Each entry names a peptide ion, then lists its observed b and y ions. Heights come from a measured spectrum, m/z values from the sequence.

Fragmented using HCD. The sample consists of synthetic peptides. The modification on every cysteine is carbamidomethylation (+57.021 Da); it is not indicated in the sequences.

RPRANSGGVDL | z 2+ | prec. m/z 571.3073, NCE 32
132.1019 20 y1
247.1288 66 y2
254.1611 39 b2
341.6908 14 b6^2
398.7123 37 b8^2
410.2623 13 b3
448.2465 62 b9^2
505.7599 999 b10^2
888.4534 37 y9
985.5061 49 y10

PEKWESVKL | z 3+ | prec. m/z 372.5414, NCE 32
132.1019 714 y1
227.1026 488 b2
260.1969 999 y2
271.1421 126 b4^2
335.6634 44 b5^2
355.1976 270 b3
359.2653 118 y3
379.1794 77 b6^2
428.7136 47 b7^2
446.2973 209 y4
492.7611 37 b8^2
541.2769 165 b4
575.3399 124 y5
670.3195 94 b5
757.3515 126 b6
761.4192 188 y6

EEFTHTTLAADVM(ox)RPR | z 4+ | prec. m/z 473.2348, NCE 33
175.1190 58 y1
214.6400 10 y3^2
259.0925 36 b2
272.1717 95 y2
287.4851 8 y7^3
288.1577 11 y4^2
311.1641 11 y8^3
337.6920 413 y5^2
348.8588 8 y9^3
395.2054 181 y6^2
416.2239 5 y11^3
428.2728 12 y3
430.7240 474 y7^2
461.9102 291 y12^3
466.2426 999 y8^2
495.5928 140 y13^3
522.7845 327 y9^2
544.6156 142 y14^3
573.3084 228 y10^2
575.3082 16 y4
587.6298 14 y15^3
623.8323 384 y11^2
674.3766 19 y5
692.3617 88 y12^2
742.8856 16 y13^2
931.4778 5 y8
959.4469 6 b8

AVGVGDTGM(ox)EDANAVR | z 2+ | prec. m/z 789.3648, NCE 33
171.1128 461 b2
175.1190 291 y1
228.1343 999 b3
274.1874 102 y2
327.2027 100 b4
345.2245 157 y3
384.2242 24 b5
459.2674 147 y4
461.2084 49 y8^2
489.7191 25 y9^2
499.2511 38 b6
530.3045 461 y5
540.2429 93 y10^2
626.2672 41 y12^2
645.3315 297 y6
675.8013 63 y13^2
704.3121 93 y14^2
753.8463 33 y15^2
774.3741 379 y7
921.4095 119 y8
978.4309 450 y9
1079.4786 328 y10
1194.5055 148 y11
1233.5052 70 b13
1251.5270 693 y12
1350.5955 32 y13
1407.6169 109 y14

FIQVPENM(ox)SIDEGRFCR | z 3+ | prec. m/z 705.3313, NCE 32
175.1190 106 y1
261.1598 218 b2
389.2183 457 b3
412.6952 87 y6^2
482.2180 28 y3
488.2867 30 b4
526.7507 33 y8^2
570.2667 25 y9^2
643.7844 31 y10^2
695.3406 47 y5
700.8059 83 y11^2
765.3272 73 y12^2
813.8536 999 y13^2
824.3832 188 y6
863.3878 156 y14^2
927.4171 189 y15^2
1052.4941 24 y8
1139.5262 29 y9

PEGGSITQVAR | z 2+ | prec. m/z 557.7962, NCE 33
175.1190 146 y1
227.1026 455 b2
246.1561 57 y2
284.1241 121 b3
341.1456 60 b4
345.2245 49 y3
428.1776 45 b5
473.2831 62 y4
541.2617 13 b6
574.3307 240 y5
687.4148 107 y6
774.4468 88 y7
831.4683 110 y8
888.4897 999 y9
1017.5323 447 y10

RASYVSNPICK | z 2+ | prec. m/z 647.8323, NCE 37
147.1128 85 y1
307.1435 420 y2
315.1775 8 b3
332.6743 8 b6^2
389.6957 10 b7^2
420.2275 18 y3
438.2221 21 b8^2
478.2408 162 b4
517.2803 84 y4
577.3093 118 b5
664.3413 124 b6
718.3552 9 y6
778.3842 999 b7
875.4370 74 b8
988.5211 89 b9
1148.5518 9 b10

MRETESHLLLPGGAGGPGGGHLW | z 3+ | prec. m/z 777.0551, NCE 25
205.0972 8 y1
318.1812 29 y2
362.1823 5 y7^2
436.1900 398 b7^2
455.2401 12 y3
492.7320 777 b8^2
511.7438 6 y12^2
512.2616 6 y4
549.2740 999 b9^2
560.2701 388 y13^2
569.2831 10 y5
605.8161 544 b10^2
616.8122 65 y14^2
626.3045 10 y6
647.2817 38 b5
654.3425 18 b11^2
682.8532 23 b12^2
711.3639 22 b13^2
723.3573 60 y7
734.3138 25 b6
746.8824 20 b14^2
775.3932 15 b15^2
780.3787 37 y8
803.9039 13 b16^2
837.4002 70 y9
841.9417 4 y18^2
871.3727 72 b7
880.9410 5 b18^2
906.4630 4 y19^2
908.4373 24 y10
909.4518 16 b19^2
937.9625 7 b20^2
956.9869 105 y20^2
965.4588 35 y11
984.4567 30 b8
1006.4919 13 b21^2
1021.5081 10 y21^2
1022.4802 69 y12
1063.0341 7 b22^2
1097.5408 58 b9
1099.5587 17 y22^2
1119.5330 596 y13
1210.6249 177 b10
1232.6171 49 y14
1345.7012 24 y15

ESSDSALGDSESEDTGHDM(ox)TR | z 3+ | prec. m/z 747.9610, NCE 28
175.1190 17 y1
217.0819 67 b2
276.1666 13 y2
304.1139 13 b3
366.6583 6 y6^2
417.1822 18 y7^2
419.1409 27 b4
423.2020 33 y3
474.6956 14 y8^2
506.1729 18 b5
538.2290 41 y4
539.2169 17 y9^2
577.2100 46 b6
582.7329 48 y10^2
647.2542 30 y11^2
675.2879 41 y5
690.2941 34 b7
690.7703 152 y12^2
732.3093 50 y6
776.7944 999 y14^2
833.3365 638 y15^2
868.8550 213 y16^2
912.3710 158 y17^2
948.3840 51 y8
949.3745 16 b10
969.8845 54 y18^2
1013.4005 90 y19^2
1056.9165 9 y20^2
1077.4265 23 y9
1078.4171 10 b11
1164.4586 39 y10
1165.4491 19 b12
1380.5332 7 y12
1552.5817 13 y14